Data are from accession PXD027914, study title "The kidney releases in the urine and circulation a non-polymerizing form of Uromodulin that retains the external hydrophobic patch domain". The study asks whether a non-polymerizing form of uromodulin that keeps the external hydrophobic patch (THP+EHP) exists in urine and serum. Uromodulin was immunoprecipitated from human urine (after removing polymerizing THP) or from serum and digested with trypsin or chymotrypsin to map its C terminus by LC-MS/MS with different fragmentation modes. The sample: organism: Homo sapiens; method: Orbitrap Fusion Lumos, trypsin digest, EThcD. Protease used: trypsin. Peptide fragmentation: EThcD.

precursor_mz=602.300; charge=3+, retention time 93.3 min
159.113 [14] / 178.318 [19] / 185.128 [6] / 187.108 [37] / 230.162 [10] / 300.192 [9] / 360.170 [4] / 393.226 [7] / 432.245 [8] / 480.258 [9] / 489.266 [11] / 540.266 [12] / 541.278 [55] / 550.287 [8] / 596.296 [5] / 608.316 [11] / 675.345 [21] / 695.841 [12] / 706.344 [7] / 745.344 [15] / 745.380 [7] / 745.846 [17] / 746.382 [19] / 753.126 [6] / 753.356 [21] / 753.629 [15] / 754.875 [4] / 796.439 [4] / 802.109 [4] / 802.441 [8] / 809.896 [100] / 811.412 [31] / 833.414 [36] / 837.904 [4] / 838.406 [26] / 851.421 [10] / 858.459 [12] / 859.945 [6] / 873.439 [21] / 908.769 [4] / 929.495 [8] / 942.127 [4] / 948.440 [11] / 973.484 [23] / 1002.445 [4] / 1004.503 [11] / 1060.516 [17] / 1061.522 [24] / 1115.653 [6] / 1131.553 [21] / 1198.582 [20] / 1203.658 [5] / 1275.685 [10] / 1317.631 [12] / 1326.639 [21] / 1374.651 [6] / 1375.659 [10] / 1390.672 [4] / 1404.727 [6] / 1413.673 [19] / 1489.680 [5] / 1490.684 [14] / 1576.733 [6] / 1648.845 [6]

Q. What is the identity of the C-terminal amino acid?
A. Lysine [K].

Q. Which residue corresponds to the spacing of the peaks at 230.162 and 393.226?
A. The gap comes to 163.064. The residue that fits is tyrosine (Y), residue mass 163.063.

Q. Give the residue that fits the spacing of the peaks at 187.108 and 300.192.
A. The interval measures 113.084 and matches leucine or isoleucine (L/I), residue mass 113.084.

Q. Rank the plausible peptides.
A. SVIDGWASDLHQSYVK
Probability: 99%

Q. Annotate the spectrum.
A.
1390.672  y12+
695.841  y12++
753.356  y13++
809.896  y14++
540.266  y14+++
230.162  z2+
393.226  z3+
480.258  z4+
608.316  z5+
745.380  z6+
858.459  z7+
973.484  z8+
1060.516  z9+
1131.553  z10+
1317.631  z11+
1374.651  z12+
1489.680  z13+
745.344  z13++
851.421  z15++
187.108  b2+
300.192  b3+
432.245  c4+
489.266  c5+
675.345  c6+
746.382  c7+
833.414  c8+
948.440  c9+
1061.522  c10+
1198.582  c11+
1326.639  c12+
1413.673  c13+
1576.733  c14+
838.406  c15++
1375.659  z12+H+
1490.684  z13+H+
159.113  a2+
596.296  parent-H2O+++
745.846  z13++ isotope